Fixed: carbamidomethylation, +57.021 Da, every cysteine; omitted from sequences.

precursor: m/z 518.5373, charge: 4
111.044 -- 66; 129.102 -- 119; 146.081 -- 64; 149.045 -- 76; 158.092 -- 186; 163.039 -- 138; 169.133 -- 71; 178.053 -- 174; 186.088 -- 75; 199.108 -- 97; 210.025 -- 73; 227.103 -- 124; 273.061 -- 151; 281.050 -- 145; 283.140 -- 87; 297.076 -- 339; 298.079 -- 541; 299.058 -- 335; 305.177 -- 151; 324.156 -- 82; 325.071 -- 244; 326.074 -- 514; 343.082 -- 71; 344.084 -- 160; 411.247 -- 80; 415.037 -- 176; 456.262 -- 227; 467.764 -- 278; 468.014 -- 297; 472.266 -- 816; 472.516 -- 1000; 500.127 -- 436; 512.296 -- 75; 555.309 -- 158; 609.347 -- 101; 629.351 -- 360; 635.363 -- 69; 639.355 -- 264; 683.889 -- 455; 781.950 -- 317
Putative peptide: NAPPEPVPPPRAAPAPTHVR, probability 90%
Calculated monoisotopic mass: 2070.1123 Da; Cleavages seen: 8 of 19; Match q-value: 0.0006; Protein match: Neurosecretory protein VGF (VGF, O15240); Organism: Homo sapiens; Neutral mass: 2070.120 Da
Matched peaks: y3 = 411.25, y4 = 512.30, y5 = 609.35, y5²⁺ = 305.18, y12²⁺ = 635.36, y13²⁺ = 683.89, y13³⁺ = 456.26, y15²⁺ = 781.95, y18³⁺ = 629.35, y18⁴⁺ = 472.27, b2 = 186.09, b3 = 283.14, a2 = 158.09, int. PPE = 324.16, y18⁴⁺ 13C = 472.52

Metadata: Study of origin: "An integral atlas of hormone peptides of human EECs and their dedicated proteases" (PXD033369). The sample was obtained from Homo sapiens. Conditions of this sample: genotype: CPE knockout. The peptides were measured without protease digestion. The measurements were made on Orbitrap Exploris 480.